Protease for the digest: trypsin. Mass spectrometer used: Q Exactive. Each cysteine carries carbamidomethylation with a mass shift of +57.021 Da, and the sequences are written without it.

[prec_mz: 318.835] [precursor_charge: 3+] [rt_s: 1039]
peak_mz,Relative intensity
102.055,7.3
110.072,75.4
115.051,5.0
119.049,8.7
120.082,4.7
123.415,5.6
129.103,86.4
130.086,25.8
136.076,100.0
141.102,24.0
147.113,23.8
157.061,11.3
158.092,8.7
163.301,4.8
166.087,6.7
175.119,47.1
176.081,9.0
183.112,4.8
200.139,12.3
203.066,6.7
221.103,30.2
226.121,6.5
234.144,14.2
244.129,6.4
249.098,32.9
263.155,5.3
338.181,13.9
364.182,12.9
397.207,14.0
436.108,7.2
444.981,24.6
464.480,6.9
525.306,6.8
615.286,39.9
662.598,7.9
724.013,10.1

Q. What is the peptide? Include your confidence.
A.
1. NISDKYSK (99%)

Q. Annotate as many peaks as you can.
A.
| m/z | ion |
|---|---|
| 129.10 | y1-H2O |
| 130.09 | y1-NH3 |
| 136.08 | immonium Y |
| 147.11 | y1 |
| 200.14 | a2 |
| 234.14 | y2 |
| 263.16 | y4(2+) |
| 364.18 | y6(2+) |
| 397.21 | y3 |
| 525.31 | y4 |

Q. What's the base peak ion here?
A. m/z 136.076, ion immonium Y, the immonium ion of tyrosine.

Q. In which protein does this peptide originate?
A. Putative xanthine dehydrogenase accessory factor (FUT82_13425, A0A0B7GRS8, Treponema phagedenis), residues 267 to 274.